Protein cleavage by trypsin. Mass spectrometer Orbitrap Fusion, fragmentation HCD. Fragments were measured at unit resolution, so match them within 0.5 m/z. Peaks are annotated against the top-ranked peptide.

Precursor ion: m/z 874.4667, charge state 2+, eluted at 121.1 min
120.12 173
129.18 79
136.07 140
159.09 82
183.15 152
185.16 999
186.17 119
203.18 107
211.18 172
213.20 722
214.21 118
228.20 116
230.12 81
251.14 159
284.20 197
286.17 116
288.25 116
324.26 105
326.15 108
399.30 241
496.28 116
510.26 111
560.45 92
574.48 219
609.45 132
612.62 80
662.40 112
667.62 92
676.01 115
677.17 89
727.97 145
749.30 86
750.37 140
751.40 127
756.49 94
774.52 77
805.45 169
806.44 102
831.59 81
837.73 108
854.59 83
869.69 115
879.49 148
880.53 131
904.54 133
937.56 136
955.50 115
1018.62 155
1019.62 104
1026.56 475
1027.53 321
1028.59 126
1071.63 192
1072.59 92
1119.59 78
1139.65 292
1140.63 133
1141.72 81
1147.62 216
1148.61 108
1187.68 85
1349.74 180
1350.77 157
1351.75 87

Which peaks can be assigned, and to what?
- 203.18: y(2) +IA
- 750.37: y(6)
- 879.49: y(7) +E
- 1026.56: y(8) +F
- 1139.65: y(9) +L
- 1349.74: y(11) +PL
- 213.20: b(2) +LV
- 284.20: b(3) +A
- 399.30: b(4) +D
- 496.28: b(5) +P
- 609.45: b(6) +L
- 869.69: b(8) +LF
- 185.16: a(2) or y(2)-18
- 120.12: imm(F)
- 1027.53: y(8) 13C
- 1140.63: y(9) 13C
- 1350.77: y(11) 13C

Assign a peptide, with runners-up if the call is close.
- LVADPLLFERFDEIA, almost certain, 99%

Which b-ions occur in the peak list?
b2, b3, b4, b5, b6 and b8.

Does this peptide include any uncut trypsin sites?
1, after R10.

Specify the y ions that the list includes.
y2, y6, y7, y8, y9 and y11.